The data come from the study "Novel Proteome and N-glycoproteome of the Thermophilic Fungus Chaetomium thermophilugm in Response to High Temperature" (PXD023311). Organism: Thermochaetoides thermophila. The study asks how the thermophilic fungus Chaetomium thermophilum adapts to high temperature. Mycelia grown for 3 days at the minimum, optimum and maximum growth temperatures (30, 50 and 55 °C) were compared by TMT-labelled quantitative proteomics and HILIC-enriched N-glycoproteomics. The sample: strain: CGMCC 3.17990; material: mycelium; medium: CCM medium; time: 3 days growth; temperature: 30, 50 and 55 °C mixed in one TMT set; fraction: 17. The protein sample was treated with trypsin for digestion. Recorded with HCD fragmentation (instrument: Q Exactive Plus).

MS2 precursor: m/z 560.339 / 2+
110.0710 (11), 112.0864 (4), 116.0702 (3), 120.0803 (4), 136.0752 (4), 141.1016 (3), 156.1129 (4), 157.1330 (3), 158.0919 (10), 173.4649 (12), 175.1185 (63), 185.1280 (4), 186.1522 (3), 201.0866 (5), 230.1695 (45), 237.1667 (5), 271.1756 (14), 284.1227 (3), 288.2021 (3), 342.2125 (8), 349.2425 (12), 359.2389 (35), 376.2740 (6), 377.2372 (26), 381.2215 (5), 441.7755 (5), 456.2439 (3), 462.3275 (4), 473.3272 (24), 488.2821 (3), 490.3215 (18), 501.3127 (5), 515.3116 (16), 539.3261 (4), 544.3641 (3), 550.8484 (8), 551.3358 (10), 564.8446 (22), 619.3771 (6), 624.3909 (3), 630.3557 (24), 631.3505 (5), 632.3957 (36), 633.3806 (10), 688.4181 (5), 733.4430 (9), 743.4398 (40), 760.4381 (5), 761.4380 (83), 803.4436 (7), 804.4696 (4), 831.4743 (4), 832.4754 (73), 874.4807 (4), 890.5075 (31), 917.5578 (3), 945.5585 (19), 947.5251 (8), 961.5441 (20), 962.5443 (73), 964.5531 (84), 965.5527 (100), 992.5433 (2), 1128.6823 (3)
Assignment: [TMT6plex]-FLAAEALR
Conf.: high
Other contenders: nothing close
Modifications: a TMT 6/10/11-plex tag on the N-terminus; Formula: C49[13C]4H87N12[15N]O13; Calculated monoisotopic mass: 1118.6651 Da; Explained intensity: 51%; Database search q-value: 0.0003; Protein match: fumarate reductase (NADH) (CTHT_0054940, G0SBV6); Location: 265-272; Precursor neutral mass: 1118.663 Da; Residues whose order the peaks leave open: none
Peak assignments: y1 (175.1185), y2 (288.2021), y3 (359.2389), y4 (488.2821), y6 (630.3557), y7 (743.4398), b1 (377.2372), b2 (490.3215), b4 (632.3957), b5 (761.4380), b6 (832.4754), b7 (945.5585), y1-17 (158.0919), y2-17 (271.1756), y3-17 (342.2125), a1 (349.2425), a2 (462.3275), a5 (733.4430), a7 (917.5578), parent-18(2+) (551.3358), internal-LA-28 (157.1330), internal-LA (185.1280), internal-AE (201.0866), Imm-R-17 (112.0864), Imm-F (120.0803), intact tag (230.1695)